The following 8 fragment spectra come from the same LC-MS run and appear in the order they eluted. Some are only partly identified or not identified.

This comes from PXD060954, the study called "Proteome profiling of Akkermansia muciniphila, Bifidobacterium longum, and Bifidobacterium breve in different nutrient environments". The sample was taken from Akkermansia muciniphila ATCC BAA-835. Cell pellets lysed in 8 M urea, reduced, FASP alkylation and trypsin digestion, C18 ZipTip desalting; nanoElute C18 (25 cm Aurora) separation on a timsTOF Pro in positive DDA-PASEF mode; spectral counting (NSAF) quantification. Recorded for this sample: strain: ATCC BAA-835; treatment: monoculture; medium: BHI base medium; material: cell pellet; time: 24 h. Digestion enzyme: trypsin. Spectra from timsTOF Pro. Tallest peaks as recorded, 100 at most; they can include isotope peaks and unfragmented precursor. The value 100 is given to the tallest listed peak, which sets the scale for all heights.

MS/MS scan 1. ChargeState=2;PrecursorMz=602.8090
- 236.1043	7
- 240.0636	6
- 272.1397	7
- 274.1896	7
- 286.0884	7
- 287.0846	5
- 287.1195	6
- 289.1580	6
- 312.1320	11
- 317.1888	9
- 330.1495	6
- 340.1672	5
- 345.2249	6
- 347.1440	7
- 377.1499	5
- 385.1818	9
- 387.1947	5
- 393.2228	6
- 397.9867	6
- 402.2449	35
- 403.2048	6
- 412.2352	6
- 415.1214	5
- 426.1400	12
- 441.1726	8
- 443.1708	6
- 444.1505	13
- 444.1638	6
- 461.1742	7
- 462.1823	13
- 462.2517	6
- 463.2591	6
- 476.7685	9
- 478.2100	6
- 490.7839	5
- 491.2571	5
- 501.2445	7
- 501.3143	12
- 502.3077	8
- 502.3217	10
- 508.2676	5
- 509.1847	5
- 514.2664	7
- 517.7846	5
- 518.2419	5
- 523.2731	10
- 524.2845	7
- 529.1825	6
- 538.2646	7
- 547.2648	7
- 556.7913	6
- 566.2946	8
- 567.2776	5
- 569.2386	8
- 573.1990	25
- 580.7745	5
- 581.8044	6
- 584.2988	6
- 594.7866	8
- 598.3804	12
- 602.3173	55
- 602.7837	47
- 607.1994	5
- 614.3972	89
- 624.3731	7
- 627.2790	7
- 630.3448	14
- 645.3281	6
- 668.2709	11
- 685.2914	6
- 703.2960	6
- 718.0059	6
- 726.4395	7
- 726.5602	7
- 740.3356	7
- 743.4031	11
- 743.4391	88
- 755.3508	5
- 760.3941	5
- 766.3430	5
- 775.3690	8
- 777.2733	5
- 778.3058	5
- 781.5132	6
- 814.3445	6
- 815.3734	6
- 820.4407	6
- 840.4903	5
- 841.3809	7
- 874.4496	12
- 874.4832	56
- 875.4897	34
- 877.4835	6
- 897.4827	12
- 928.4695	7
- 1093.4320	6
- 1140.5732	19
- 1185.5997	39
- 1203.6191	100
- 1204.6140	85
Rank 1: GTGNMELVLNR selected as M+1
Probability: 99%
Alternative assignments: none found
Peak identities: y2 289.1580, y3 402.2449, y4 501.3143, y5 614.3972, y6 743.4391, y7 874.4832, y9++ 523.2731, b5 461.1742, b7 703.2960, y2-NH3 272.1397, y9-H2O++ 514.2664, b4-H2O 312.1320, b5-H2O 443.1708, b5-NH3 444.1505, b6-NH3 573.1990, b7-H2O 685.2914, p 1203.6191, y4 13C 502.3217, y7 13C 875.4897, p 13C 1204.6140

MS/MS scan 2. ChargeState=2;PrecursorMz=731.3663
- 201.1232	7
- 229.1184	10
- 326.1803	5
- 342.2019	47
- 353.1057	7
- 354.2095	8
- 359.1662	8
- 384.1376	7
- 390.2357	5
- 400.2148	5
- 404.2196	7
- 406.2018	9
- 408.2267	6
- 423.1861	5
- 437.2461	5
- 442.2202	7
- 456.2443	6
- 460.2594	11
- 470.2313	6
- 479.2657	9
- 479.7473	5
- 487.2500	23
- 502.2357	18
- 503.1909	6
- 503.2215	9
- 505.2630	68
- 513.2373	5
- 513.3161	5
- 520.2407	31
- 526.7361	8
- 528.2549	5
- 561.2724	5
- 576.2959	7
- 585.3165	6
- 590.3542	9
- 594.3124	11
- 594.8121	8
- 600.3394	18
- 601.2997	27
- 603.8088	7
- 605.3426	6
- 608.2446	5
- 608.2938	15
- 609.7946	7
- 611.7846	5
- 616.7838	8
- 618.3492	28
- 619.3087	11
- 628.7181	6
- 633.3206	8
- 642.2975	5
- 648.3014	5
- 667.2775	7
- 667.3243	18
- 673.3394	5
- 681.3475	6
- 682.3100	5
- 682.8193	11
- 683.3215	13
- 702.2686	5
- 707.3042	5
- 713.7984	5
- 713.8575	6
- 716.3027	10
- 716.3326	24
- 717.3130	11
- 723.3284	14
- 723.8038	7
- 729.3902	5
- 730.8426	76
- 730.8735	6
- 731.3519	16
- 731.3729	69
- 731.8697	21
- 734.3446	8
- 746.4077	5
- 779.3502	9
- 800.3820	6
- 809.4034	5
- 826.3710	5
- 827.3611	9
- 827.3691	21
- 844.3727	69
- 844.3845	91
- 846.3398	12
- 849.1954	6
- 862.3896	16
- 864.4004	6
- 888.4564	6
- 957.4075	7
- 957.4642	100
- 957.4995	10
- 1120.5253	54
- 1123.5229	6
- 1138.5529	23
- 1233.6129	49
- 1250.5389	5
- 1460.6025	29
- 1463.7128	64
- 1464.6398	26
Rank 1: unknown

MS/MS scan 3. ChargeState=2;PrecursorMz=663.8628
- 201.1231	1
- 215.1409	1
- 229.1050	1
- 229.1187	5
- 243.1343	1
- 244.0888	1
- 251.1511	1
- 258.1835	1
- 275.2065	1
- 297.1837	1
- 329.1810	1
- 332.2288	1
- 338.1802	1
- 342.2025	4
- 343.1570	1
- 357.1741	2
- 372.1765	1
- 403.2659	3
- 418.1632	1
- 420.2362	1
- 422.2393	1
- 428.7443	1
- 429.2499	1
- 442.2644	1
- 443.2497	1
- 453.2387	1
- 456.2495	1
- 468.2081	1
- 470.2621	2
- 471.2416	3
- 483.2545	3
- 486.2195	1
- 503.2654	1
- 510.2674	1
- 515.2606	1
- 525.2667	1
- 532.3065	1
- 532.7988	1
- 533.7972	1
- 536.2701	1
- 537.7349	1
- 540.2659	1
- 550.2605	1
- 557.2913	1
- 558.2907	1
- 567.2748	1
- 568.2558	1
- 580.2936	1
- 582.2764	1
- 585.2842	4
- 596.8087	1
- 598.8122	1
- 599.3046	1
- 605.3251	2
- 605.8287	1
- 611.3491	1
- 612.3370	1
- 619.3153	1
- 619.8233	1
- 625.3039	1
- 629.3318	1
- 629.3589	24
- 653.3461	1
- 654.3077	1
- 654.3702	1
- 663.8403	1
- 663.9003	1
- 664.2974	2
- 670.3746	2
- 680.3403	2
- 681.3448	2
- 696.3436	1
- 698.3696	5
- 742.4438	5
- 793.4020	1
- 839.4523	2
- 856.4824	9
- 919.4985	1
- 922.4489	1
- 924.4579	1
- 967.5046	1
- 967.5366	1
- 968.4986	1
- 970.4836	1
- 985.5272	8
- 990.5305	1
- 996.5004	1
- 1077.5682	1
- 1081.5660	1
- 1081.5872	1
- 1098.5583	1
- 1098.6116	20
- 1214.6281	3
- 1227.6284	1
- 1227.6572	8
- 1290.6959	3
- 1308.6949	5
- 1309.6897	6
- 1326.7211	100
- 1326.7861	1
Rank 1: VELENLPEAGKK
Probability: 99%
Alternative assignments: none found
Peak identities: y2 275.2065, y3 332.2288, y4 403.2659, y5 532.3065, y6 629.3589, y7 742.4438, y8 856.4824, y8++ 428.7443, y9 985.5272, y10 1098.6116, y11 1227.6572, b2 229.1187, b3 342.2025, b4 471.2416, b5 585.2842, b6 698.3696, b8 924.4579, y2-NH3 258.1835, y6-H2O 611.3491, y6-NH3 612.3370, y8-NH3 839.4523, y8-NH3++ 420.2362, y10-NH3 1081.5872, y11-H2O++ 605.3251, b4-H2O 453.2387, b5-H2O 567.2748, b5-NH3 568.2558, a2 201.1231, a4 443.2497, a5 557.2913, a6 670.3746, p 1326.7211, int. EL 243.1343, int. LEN 357.1741, int. ELE 372.1765, int. LENL 470.2621, int. PEAGK 483.2545, int. ELEN 486.2195, y8++ 13C 429.2499, y11-H2O++ 13C 605.8287

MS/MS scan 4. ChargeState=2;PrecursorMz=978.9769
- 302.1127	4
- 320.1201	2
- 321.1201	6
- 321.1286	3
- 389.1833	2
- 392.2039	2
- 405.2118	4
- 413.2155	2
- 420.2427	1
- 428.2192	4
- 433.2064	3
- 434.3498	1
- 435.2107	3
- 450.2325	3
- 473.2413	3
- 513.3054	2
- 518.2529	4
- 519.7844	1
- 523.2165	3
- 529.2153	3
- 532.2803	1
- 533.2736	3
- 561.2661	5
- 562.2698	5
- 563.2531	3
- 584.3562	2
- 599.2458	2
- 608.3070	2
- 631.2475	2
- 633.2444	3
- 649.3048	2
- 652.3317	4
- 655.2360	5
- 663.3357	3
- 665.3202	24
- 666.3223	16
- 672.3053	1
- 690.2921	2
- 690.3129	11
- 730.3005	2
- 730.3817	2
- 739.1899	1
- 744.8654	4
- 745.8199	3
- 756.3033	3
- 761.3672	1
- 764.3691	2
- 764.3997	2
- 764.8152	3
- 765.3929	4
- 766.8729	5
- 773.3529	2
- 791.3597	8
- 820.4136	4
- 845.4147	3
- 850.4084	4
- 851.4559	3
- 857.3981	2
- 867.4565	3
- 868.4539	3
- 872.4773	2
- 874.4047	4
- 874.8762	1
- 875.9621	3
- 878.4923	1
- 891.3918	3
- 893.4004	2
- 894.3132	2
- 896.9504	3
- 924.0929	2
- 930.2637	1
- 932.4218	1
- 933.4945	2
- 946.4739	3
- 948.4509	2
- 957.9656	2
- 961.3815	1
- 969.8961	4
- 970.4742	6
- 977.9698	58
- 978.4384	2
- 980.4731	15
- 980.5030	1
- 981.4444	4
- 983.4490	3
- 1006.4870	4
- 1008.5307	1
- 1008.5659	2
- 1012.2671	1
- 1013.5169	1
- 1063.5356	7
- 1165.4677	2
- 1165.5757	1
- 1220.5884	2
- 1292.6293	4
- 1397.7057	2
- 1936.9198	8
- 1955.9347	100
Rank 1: ATM[Oxidation]LQETTGELVFEVDR selected as M+2
Probability: 99%
Alternative assignments: none found
Peak identities: y4 518.2529, y5 665.3202, y6 764.3997, y9 1063.5356, y9++ 532.2803, b3 320.1201, b4 433.2064, b5 561.2661, b6 690.3129, b7 791.3597, b3-H2O 302.1127, b6-H2O 672.3053, b7-H2O 773.3529, b8-H2O 874.4047, a4 405.2118, a5 533.2736, p++ 977.9698, int. M[Oxidation]LQ 389.1833, b5 13C 562.2698, y5 13C 666.3223

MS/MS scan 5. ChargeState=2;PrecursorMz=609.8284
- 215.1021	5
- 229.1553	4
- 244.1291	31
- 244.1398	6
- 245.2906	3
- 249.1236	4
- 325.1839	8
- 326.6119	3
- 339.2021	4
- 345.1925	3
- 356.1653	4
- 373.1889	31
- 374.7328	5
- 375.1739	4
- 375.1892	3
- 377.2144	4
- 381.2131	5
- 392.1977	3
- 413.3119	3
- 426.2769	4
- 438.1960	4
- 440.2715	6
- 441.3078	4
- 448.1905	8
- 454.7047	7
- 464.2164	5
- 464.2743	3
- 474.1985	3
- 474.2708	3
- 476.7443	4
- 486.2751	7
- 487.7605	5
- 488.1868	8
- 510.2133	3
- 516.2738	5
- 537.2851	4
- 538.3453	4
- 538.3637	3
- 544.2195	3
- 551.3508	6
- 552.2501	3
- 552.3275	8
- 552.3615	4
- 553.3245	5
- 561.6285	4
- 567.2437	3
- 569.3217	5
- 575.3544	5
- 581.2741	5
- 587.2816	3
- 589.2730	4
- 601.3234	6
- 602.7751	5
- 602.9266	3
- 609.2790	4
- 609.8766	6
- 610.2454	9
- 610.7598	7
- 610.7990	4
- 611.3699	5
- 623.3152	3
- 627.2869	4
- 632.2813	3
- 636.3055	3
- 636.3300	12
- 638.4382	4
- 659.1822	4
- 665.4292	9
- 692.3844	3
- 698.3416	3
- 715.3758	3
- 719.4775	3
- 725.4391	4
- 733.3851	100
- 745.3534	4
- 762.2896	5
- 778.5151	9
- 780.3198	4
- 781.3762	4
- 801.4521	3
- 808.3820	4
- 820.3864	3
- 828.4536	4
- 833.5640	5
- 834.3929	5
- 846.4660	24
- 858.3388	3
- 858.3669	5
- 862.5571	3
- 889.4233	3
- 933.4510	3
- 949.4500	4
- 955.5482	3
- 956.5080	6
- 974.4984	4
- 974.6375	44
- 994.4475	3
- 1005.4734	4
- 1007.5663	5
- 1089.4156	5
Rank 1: MLQLPGN[Deamidated]GFIK
Probability: 50%
Alternative assignments: none found
Peak identities: y6 636.3300, y7 733.3851, y8 846.4660, y9++ 487.7605, b3 373.1889, b4 486.2751, b3-NH3 356.1653, b6-NH3 623.3152, a3 345.1925, p-NH3++ 601.3234, int. QLP 339.2021, int. PGN[Deamidated]GF 474.1985, int. PGN[Deamidated]GFI 587.2816

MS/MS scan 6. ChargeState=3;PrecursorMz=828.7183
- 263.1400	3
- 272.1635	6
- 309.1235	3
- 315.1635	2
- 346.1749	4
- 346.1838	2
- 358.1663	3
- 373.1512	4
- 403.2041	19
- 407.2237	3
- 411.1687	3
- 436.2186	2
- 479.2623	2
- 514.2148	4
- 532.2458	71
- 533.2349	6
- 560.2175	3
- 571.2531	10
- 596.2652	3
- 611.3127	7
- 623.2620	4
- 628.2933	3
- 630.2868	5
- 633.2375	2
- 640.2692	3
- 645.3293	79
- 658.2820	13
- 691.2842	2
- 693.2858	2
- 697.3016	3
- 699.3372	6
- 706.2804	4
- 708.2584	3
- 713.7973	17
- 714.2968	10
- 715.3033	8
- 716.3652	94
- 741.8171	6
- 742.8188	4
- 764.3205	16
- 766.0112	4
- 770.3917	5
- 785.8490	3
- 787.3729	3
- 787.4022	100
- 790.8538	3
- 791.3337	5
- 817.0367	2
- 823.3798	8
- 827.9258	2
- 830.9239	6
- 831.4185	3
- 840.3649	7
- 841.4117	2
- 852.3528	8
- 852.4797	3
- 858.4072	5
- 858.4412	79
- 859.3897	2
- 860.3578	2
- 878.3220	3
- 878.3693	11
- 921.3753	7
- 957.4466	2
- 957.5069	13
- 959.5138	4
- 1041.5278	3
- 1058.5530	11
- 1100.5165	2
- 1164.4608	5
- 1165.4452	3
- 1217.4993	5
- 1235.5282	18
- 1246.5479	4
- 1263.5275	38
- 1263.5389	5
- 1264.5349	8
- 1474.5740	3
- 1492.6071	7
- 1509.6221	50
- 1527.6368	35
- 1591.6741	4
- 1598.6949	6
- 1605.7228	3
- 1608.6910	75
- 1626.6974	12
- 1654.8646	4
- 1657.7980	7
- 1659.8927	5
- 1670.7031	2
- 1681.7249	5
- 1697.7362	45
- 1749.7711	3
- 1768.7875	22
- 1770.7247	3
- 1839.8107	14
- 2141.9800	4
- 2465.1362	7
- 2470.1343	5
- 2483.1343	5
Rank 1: GIDGPMSGYN[Deamidated]GNVYTVAAALENNR
Probability: 75%
Alternative assignments: GIDGPMSGYNGN[Deamidated]VYTVAAALENNR 20%
Localization is not certain.
Peak identities for the leading candidate: y3 403.2041, y4 532.2458, y5 645.3293, y6 716.3652, y7 787.4022, y8 858.4412, y9 957.5069, y9++ 479.2623, y10 1058.5530, y11++ 611.3127, y18++ 957.4466, y20 2141.9800, b6 571.2531, b7 658.2820, b9 878.3693, b12 1164.4608, b13 1263.5275, b15 1527.6368, b16 1626.6974, b17 1697.7362, b18 1768.7875, b19 1839.8107, y6-NH3 699.3372, y8-NH3 841.4117, y10-NH3 1041.5278, b7-H2O 640.2692, b8-H2O 697.3016, b9-H2O 860.3578, b15-H2O 1509.6221, b16-H2O 1608.6910, a7 630.2868, a13 1235.5282, int. VY 263.1400, int. GPMS 373.1512, b13 13C 1264.5349

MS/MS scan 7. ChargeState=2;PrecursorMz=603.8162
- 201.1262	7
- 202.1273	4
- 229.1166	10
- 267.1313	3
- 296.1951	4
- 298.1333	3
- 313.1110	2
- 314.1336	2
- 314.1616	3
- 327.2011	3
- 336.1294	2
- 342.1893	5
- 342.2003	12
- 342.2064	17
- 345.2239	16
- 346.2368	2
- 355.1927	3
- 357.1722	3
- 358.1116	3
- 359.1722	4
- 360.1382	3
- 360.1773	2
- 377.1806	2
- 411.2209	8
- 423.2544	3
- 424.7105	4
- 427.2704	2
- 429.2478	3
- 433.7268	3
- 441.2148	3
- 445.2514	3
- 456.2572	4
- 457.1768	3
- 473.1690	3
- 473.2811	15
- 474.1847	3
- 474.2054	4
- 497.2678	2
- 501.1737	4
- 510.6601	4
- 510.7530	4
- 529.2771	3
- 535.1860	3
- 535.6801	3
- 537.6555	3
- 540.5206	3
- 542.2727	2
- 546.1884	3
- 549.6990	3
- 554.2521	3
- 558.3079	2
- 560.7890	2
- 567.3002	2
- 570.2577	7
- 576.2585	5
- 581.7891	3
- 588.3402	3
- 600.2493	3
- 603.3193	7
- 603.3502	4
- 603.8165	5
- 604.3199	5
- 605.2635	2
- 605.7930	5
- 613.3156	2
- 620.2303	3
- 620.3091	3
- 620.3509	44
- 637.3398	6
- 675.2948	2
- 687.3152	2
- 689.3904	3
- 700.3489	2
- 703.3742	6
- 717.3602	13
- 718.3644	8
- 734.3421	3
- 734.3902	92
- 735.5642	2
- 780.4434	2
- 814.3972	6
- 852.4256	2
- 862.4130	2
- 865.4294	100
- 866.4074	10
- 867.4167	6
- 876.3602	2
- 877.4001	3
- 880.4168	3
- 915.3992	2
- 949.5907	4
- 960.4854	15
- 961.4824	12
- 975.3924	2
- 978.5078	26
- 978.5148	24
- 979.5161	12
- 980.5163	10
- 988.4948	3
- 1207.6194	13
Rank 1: N[Deamidated]LIMNFQGLR
Probability: 98%
Alternative assignments: none found
Peak identities: y3 345.2239, y4 473.2811, y5 620.3509, y6 734.3902, y7 865.4294, y8 978.5148, b2 229.1166, b3 342.2003, b6 734.3421, b7 862.4130, y4-NH3 456.2572, y6-NH3 717.3602, y7-NH3++ 424.7105, b5-NH3 570.2577, p++ 603.8165, int. IMN 359.1722, int. IMN 13C 360.1773, p++ 13C 604.3199, y6-NH3 13C 718.3644, y8 13C 979.5161, y8 13C2 980.5163

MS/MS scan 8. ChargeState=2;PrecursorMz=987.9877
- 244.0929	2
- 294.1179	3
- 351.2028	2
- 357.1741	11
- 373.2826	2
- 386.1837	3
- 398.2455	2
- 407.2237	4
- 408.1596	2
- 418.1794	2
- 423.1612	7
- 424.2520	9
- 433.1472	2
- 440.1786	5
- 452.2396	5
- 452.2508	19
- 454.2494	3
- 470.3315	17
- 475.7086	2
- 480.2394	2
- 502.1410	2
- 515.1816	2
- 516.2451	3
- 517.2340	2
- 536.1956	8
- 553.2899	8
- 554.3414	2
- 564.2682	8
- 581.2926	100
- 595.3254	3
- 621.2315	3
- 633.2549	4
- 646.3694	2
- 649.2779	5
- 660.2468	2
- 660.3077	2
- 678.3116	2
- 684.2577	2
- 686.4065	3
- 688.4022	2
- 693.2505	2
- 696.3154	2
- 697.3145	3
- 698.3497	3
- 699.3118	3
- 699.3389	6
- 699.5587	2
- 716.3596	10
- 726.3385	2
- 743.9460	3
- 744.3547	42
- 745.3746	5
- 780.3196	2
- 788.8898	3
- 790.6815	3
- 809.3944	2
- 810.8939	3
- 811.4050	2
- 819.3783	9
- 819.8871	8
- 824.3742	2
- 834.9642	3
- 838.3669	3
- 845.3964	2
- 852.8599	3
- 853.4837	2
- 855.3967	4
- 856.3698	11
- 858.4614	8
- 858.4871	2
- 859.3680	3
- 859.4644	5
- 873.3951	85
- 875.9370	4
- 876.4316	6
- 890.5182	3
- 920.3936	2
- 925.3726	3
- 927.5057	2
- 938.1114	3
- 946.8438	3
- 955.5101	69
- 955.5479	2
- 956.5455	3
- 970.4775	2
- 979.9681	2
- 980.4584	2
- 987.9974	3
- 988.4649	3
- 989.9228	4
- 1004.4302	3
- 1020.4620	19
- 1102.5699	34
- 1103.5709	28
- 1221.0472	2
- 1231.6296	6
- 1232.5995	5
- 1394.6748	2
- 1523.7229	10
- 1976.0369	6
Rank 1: [Glu->pyro-Glu]-ELLNEYEFPGDDTPIIK
Probability: 75%
Alternative assignments: none found
Peak identities: y3 373.2826, y4 470.3315, y6 686.4065, y8 858.4614, y9 955.5101, y10 1102.5699, y11 1231.6296, y12 1394.6748, y13 1523.7229, y14++ 819.3783, y15++ 875.9370, b4 452.2508, b5 581.2926, b6 744.3547, b7 873.3951, b8 1020.4620, b5-NH3 564.2682, b6-H2O 726.3385, b7-H2O 855.3967, b7-NH3 856.3698, a4 424.2520, a6 716.3596, a7 845.3964, int. NE 244.0929, int. LNE 357.1741, int. YEF 440.1786, int. NEYE 536.1956, y14++ 13C 819.8871, y8 13C 859.4644, y15++ 13C 876.4316, y10 13C 1103.5709